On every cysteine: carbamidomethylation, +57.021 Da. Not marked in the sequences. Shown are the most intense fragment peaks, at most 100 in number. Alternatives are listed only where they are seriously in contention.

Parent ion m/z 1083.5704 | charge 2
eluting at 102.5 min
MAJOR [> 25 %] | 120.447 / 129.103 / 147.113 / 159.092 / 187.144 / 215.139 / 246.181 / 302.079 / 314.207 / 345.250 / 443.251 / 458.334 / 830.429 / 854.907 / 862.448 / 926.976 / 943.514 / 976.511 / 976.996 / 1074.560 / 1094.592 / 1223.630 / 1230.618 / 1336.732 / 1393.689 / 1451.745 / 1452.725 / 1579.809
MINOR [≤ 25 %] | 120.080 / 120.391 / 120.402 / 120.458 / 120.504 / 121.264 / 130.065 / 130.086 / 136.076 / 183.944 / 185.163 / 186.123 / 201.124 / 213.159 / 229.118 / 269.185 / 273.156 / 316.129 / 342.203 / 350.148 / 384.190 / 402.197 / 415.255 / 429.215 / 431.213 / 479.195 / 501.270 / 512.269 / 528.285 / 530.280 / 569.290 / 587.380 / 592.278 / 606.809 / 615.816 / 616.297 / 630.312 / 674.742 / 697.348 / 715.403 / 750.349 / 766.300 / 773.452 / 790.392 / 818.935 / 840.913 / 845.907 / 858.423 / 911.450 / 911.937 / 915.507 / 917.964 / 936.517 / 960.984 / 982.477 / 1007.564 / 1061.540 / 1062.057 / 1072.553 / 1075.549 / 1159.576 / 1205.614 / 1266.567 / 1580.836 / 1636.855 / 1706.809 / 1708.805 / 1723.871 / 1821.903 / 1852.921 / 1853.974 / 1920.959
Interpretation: TLVESGKDIESAYWELVVK
Estimated confidence: 99%
Other contenders: none close
Mods: none
Elemental formula: C99H156N22O32
Theoretical neutral mass: 2165.1256 Da
Mass error: +0.3 ppm
Intensity explained: 83%
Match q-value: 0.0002
Precursor neutral mass: 2165.126 Da
Residues whose order the peaks leave open: T1-L2, G6-K7
Peaks accounted for: [(215.139, "b2"), (246.181, "y2"), (187.144, "a2"), (1223.630, "y10"), (314.207, "b3"), (854.907, "b15++"), (1451.745, "y12"), (345.250, "y3"), (1393.689, "b13"), (159.092, "immonium W"), (976.511, "y17++"), (830.429, "b8"), (458.334, "y4"), (1094.592, "y9"), (1074.560, "precursor-H2O++"), (443.251, "b4"), (862.448, "y15++"), (129.103, "y1-H2O"), (1230.618, "b12"), (926.976, "y16++"), (943.514, "b9"), (147.113, "y1"), (1336.732, "y11"), (790.392, "b14++"), (1636.855, "y14"), (1072.553, "b10"), (1723.871, "y15"), (936.517, "y7"), (429.215, "WEL internal"), (697.348, "b13++"), (911.450, "b16++"), (587.380, "y5"), (316.129, "WE internal"), (1708.805, "b15"), (773.452, "y6"), (229.118, "VE internal"), (606.809, "b12-H2O++"), (845.907, "b15-H2O++"), (136.076, "immonium Y"), (1920.959, "b17"), (479.195, "YWE internal"), (1852.921, "y16"), (715.403, "b7"), (530.280, "b5"), (1007.564, "y8"), (130.086, "y1-NH3"), (960.984, "b17++"), (1821.903, "b16"), (917.964, "y16-H2O++"), (512.269, "b5-H2O"), (350.148, "YW internal"), (186.123, "GK internal"), (342.203, "LVE internal"), (569.290, "b6-H2O"), (615.816, "b12++"), (213.159, "LV internal"), (201.124, "VE-CO internal"), (1159.576, "b11"), (273.156, "SGK internal"), (415.255, "a4"), (528.285, "WELV internal"), (592.278, "YWEL internal"), (1205.614, "y10-H2O"), (402.197, "ESGK internal"), (818.935, "y14++"), (185.163, "LV-CO internal")]

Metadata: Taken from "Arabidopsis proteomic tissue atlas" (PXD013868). The sample was obtained from Arabidopsis thaliana. Proteins were subjected to digestion with trypsin. Spectra from Q Exactive HF, fragmentation method HCD.